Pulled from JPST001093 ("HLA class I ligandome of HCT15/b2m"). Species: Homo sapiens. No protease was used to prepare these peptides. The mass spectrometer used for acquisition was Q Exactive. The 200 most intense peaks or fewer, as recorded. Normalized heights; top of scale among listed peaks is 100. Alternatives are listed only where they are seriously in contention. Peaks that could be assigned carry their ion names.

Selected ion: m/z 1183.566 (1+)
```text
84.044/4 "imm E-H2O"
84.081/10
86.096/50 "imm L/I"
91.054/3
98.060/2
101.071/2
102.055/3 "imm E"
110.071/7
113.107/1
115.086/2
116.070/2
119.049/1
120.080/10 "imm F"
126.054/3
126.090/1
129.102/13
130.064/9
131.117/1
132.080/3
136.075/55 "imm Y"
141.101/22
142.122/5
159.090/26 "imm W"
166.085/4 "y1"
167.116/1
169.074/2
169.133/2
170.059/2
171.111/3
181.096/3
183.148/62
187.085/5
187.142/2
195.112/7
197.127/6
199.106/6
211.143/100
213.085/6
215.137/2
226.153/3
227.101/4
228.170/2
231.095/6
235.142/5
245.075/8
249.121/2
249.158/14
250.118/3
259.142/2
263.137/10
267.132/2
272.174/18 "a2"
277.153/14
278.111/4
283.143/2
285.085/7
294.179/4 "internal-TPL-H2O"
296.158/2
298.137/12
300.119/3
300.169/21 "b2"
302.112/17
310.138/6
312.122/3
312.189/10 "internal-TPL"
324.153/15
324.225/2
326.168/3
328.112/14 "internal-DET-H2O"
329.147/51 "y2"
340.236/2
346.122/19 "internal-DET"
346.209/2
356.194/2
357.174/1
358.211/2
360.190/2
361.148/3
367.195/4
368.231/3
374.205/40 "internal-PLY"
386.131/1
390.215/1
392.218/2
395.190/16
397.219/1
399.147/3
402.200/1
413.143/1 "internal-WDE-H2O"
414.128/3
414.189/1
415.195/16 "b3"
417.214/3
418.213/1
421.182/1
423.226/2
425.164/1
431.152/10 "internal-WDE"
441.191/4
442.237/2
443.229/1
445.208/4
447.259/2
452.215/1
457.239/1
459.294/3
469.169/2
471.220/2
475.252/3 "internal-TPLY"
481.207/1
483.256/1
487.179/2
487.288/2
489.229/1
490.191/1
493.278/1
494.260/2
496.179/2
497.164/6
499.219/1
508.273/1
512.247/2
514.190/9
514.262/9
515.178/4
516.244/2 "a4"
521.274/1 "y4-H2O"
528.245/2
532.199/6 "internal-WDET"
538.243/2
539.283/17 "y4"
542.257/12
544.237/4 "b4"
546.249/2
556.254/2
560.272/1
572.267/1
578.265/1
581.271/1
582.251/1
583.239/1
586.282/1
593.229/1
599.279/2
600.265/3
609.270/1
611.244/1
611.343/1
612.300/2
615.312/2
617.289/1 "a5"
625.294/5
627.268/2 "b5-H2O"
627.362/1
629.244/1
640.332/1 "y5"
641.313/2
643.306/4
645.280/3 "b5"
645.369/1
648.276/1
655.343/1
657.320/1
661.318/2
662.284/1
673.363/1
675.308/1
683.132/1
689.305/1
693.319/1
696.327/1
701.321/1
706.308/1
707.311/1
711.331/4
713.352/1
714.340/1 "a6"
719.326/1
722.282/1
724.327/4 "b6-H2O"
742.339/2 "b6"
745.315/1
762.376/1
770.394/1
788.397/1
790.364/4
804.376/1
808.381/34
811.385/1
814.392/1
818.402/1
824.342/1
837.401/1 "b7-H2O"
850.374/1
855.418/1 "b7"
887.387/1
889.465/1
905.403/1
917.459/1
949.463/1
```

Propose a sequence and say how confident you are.
IWDETPLYF, confident, 99%

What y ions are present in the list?
y1, y2, y4 and y5.

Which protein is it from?
NAD(P)H dehydrogenase [quinone] 1 (NQO1, P15559), residues 215 to 223.